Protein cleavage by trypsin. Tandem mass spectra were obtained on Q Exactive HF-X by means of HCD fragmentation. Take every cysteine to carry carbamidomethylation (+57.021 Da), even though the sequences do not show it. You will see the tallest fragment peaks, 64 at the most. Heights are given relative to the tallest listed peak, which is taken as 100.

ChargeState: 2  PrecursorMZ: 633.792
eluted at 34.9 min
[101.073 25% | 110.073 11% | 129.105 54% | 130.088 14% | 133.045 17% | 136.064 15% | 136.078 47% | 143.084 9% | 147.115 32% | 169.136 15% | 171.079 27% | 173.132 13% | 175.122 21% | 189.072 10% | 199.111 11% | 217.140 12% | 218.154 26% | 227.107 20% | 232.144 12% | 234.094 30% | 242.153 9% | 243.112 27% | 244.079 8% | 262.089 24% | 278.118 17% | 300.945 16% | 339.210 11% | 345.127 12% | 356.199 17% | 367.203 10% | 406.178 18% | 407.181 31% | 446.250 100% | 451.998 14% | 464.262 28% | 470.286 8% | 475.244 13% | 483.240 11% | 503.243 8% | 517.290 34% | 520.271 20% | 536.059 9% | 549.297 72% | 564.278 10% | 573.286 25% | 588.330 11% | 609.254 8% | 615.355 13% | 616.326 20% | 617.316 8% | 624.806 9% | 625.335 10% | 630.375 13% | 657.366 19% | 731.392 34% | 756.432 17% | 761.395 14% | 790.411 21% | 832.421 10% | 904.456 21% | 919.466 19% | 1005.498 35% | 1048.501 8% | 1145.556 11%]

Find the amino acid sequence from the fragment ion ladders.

The precursor sits at m/z 633.792 with charge 2+, so the neutral mass is 1265.569 Da.

y series, C-terminal end first, starting from the mass of water plus a proton (19.018):
y1 147.115: +128.097 = K
y2 218.154: +71.039 = A
y4 446.250: +228.096 = a gap (could be D + L/I, or E + V, or M + P, or N + N, in either order)
y5 517.290: +71.040 = A
y6 630.375: +113.085 = L/I
y7 790.411: +160.036 = C(+57.02)
y8 904.456: +114.045 = N
y9 1005.498: +101.042 = T
Going from the last y ion to the whole peptide (MH+): 261.08 = a gap (could be C(+57.02) + T, or M(+15.99) + N, in either order)

Putting the steps together: [261.08 Da]TNCLA[228.096 Da]AK. This is not a full sequence. Any L could be I.

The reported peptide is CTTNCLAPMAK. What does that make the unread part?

261.08 = C[Carbamidomethyl]T (calculated 261.078)
228.096 = PM (calculated 228.093)
Peptide mass: 1265.557 Da (calculated).

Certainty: secure, 99%
Peak labels:
mz,ion
129.105,y1-H2O
130.088,y1-NH3
133.045,a1
147.115,y1
218.154,y2
234.094,a2
244.079,b2-H2O
262.089,b2
345.127,b3-H2O
446.250,y4
517.290,y5
630.375,y6
790.411,y7
904.456,y8
1005.498,y9